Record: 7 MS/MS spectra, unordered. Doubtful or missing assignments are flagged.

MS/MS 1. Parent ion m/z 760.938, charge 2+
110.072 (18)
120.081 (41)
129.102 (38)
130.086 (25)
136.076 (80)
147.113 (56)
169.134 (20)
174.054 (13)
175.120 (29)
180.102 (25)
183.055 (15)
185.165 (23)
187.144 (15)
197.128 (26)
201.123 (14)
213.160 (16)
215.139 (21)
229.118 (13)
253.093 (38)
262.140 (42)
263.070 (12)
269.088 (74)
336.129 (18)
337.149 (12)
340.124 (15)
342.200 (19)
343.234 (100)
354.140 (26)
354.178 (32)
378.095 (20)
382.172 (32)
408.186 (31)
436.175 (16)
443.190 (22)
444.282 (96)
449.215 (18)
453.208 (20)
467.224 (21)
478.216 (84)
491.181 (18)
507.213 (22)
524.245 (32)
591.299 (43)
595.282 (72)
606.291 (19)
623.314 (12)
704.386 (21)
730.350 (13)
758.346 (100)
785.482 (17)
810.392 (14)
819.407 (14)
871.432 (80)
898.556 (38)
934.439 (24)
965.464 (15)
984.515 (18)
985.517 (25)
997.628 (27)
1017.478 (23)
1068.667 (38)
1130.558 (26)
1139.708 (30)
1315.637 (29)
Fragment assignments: [(129.102, "y1-18"), (130.086, "y1-17"), (147.113, "y1"), (269.088, "b3"), (342.200, "internal LDL"), (343.234, "y3"), (354.178, "a4"), (382.172, "b4"), (444.282, "y4"), (453.208, "b5"), (524.245, "b6"), (606.291, "b7-17"), (623.314, "b7"), (785.482, "y7"), (898.556, "y8"), (997.628, "y9"), (1068.667, "y10"), (1139.708, "y11")]
Assignment: D[-18.0106]GNIAAVLDLLTPVK
Chance of being right: 85%
Modifications: dehydration on D1
Calculated monoisotopic mass: 1519.8610 Da
Matched intensity: 35%

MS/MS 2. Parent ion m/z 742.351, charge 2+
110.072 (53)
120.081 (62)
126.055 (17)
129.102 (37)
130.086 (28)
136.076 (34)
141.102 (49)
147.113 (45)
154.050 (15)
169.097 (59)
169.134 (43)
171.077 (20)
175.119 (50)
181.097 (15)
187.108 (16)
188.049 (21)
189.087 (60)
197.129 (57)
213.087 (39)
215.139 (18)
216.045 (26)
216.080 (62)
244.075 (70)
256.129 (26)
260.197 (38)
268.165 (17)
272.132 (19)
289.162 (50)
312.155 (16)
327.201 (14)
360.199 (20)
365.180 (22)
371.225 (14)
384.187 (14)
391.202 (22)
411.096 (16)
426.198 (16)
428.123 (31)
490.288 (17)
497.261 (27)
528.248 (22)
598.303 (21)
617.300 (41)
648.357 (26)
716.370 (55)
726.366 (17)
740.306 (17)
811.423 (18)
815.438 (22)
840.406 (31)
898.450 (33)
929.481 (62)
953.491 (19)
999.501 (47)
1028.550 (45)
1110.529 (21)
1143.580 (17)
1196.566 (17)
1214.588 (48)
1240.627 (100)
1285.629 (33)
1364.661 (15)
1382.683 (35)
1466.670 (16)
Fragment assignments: none
Assignment: no peptide assigned

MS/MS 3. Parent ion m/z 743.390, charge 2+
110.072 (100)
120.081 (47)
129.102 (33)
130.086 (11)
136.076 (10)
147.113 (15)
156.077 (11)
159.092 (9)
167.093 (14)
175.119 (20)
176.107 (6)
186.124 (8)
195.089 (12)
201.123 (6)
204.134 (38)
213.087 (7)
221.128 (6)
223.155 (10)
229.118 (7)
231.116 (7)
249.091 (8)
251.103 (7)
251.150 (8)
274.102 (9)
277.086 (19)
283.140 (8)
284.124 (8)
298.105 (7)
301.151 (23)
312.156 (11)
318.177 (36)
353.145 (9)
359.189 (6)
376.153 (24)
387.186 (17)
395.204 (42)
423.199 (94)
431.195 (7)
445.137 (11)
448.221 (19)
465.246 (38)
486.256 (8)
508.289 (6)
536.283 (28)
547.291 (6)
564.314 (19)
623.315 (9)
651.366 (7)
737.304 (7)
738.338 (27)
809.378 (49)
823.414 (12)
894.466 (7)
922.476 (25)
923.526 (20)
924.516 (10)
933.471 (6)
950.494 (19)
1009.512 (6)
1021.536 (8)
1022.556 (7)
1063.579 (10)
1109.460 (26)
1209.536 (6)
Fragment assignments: [(110.072, "immonium H"), (120.081, "immonium F"), (129.102, "y1-18"), (130.086, "y1-17"), (147.113, "y1"), (167.093, "internal GH-28"), (186.124, "y2-18"), (195.089, "internal GH"), (201.123, "a2"), (204.134, "y2"), (223.155, "internal HI-28"), (229.118, "b2"), (251.150, "internal HI"), (274.102, "internal SDA"), (301.151, "y3-17"), (318.177, "y3"), (387.186, "internal ISDA"), (395.204, "a4"), (423.199, "b4"), (448.221, "y4-17"), (465.246, "y4"), (508.289, "a5"), (536.283, "b5"), (547.291, "y5-17"), (564.314, "y5"), (623.315, "b6"), (738.338, "b7"), (809.378, "b8"), (933.471, "y9-17"), (950.494, "y9"), (1021.536, "b10"), (1063.579, "y10")]
Assignment: [+27.9949]-SLGHISDAIVFNGK
Chance of being right: 80%
Other candidates: S[+27.9949]LGHISDAIVFNGK (10%)
The peaks do not settle the modification site.

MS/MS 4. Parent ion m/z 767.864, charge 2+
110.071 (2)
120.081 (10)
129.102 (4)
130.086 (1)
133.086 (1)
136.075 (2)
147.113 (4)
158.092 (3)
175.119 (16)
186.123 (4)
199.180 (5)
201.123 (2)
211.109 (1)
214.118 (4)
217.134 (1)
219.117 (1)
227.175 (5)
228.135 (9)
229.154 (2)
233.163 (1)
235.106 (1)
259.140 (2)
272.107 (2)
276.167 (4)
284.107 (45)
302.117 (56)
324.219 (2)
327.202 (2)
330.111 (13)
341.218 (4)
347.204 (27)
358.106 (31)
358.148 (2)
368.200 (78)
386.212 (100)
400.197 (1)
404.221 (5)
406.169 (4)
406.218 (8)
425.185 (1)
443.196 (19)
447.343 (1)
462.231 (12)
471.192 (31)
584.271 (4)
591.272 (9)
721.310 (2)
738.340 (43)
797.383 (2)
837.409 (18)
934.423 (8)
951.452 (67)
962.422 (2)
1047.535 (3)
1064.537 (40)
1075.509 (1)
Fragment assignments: [(120.081, "immonium F"), (158.092, "y1-17"), (175.119, "y1"), (186.123, "internal NV-28"), (199.180, "internal II-28"), (214.118, "internal NV"), (227.175, "internal II"), (228.135, "internal IN"), (259.140, "y2-17"), (276.167, "y2"), (327.202, "internal INV"), (330.111, "a3"), (341.218, "internal IIN"), (347.204, "y3"), (358.106, "b3"), (443.196, "a4"), (462.231, "y4"), (471.192, "b4"), (584.271, "b5"), (591.272, "y5"), (721.310, "y6-17"), (738.340, "y6"), (797.383, "b7"), (837.409, "y7"), (934.423, "y8-17"), (951.452, "y8"), (1064.537, "y9")]
Assignment: C[+39.9949]DVIINVFEDATR
Chance of being right: 70%

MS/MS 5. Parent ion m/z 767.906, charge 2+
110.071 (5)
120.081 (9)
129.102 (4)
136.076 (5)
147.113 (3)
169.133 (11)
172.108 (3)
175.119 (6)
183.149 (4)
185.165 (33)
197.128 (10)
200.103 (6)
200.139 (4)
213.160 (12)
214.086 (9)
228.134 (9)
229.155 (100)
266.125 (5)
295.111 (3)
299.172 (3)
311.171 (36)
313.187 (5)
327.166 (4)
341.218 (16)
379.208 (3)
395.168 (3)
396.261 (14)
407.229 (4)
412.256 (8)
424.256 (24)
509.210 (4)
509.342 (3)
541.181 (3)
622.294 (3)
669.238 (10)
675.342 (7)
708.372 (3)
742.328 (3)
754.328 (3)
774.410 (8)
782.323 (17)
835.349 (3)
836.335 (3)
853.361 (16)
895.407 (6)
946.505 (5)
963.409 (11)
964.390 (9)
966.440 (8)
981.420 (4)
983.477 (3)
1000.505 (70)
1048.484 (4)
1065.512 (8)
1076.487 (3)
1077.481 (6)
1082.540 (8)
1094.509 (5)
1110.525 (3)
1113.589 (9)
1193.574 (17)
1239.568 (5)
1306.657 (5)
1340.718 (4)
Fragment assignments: [(110.071, "immonium H"), (185.165, "a2"), (213.160, "b2"), (229.155, "y2"), (299.172, "internal VQA"), (313.187, "internal QAL"), (341.218, "b3"), (379.208, "internal HQI"), (395.168, "internal EHQ"), (412.256, "b4"), (509.210, "internal NEHQ"), (541.181, "internal C[+57.0215]NEH"), (1048.484, "b9-17"), (1065.512, "b9"), (1193.574, "b10"), (1306.657, "b11")]
Assignment: LVQALC[+57.0215]NEHQIPL
Chance of being right: 99%
Modifications: carbamidomethylation on C6
Calculated monoisotopic mass: 1533.7973 Da
Matched intensity: 36%

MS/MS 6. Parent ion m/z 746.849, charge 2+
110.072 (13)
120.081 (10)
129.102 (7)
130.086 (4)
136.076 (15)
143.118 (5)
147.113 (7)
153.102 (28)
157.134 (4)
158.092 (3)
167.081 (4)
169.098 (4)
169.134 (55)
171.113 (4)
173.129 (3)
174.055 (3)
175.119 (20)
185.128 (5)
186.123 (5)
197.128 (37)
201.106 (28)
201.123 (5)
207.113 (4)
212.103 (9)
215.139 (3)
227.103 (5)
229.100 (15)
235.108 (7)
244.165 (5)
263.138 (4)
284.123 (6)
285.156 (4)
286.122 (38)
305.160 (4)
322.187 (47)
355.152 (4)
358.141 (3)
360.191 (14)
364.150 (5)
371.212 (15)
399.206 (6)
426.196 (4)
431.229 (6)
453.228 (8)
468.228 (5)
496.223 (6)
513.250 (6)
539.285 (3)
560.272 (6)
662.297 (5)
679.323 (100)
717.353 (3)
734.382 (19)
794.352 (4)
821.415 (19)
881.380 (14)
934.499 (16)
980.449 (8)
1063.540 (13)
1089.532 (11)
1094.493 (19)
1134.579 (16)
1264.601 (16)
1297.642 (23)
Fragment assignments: [(120.081, "immonium F"), (143.118, "internal GI-28"), (158.092, "y1-17"), (171.113, "internal GI"), (175.119, "y1"), (201.106, "a2"), (227.103, "internal PE"), (229.100, "b2"), (285.156, "internal GIN"), (286.122, "b3"), (305.160, "y2-17"), (322.187, "y2"), (358.141, "internal PEM"), (371.212, "a4"), (399.206, "b4"), (453.228, "y3"), (496.223, "b5-17"), (513.250, "b5"), (662.297, "y5-17"), (679.323, "y5"), (794.352, "y6"), (881.380, "y7"), (980.449, "y8"), (1094.493, "y9"), (1264.601, "y11")]
Assignment: PMGINVSDPEMFR
Chance of being right: 99%
Modifications: none
Calculated monoisotopic mass: 1491.6850 Da
Matched intensity: 49%

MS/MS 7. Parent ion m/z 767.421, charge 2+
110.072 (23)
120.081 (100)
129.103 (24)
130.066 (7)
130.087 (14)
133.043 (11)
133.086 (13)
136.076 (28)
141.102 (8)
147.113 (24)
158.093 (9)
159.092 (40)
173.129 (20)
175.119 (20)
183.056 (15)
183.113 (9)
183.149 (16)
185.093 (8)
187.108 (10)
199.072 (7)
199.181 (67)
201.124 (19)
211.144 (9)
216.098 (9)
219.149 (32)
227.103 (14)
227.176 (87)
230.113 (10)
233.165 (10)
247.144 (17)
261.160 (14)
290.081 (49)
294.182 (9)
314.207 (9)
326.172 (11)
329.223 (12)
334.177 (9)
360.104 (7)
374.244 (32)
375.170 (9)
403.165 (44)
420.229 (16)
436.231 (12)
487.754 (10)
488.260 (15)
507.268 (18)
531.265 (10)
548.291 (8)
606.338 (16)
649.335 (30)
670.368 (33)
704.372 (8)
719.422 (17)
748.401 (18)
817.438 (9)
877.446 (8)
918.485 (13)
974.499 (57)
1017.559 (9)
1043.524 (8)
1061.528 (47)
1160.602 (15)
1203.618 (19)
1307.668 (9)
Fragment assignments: [(120.081, "immonium F"), (129.103, "y1-18"), (130.087, "y1-17"), (133.043, "immonium C(cam)"), (147.113, "y1"), (173.129, "internal VT-28"), (183.113, "internal VT-18"), (185.093, "internal SP"), (187.108, "internal VS"), (199.181, "a2"), (201.124, "internal VT"), (219.149, "internal FV-28"), (227.103, "internal PE"), (227.176, "b2"), (230.113, "internal TQ"), (233.165, "internal LF-28"), (247.144, "internal FV"), (261.160, "internal LF"), (326.172, "internal PEV"), (334.177, "internal FVS"), (374.244, "b3"), (420.229, "y3"), (487.754, "y8^2"), (531.265, "y9^2"), (548.291, "y4"), (649.335, "y5"), (748.401, "y6"), (877.446, "y7"), (974.499, "y8"), (1043.524, "y9-18"), (1061.528, "y9"), (1160.602, "y10"), (1307.668, "y11")]
Assignment: LLFVSPEVTQC[+57.0215]IK
Chance of being right: 99%
Modifications: carbamidomethylation on C11
Calculated monoisotopic mass: 1532.8273 Da
Matched intensity: 60%

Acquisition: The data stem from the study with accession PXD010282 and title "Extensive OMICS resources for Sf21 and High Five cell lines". Species listed for the study: Spodoptera frugiperda and Trichoplusia ni. Digestion: trypsin. Peaks come from MaxQuant's processed lists, in which most multiply charged fragments are given as 1+.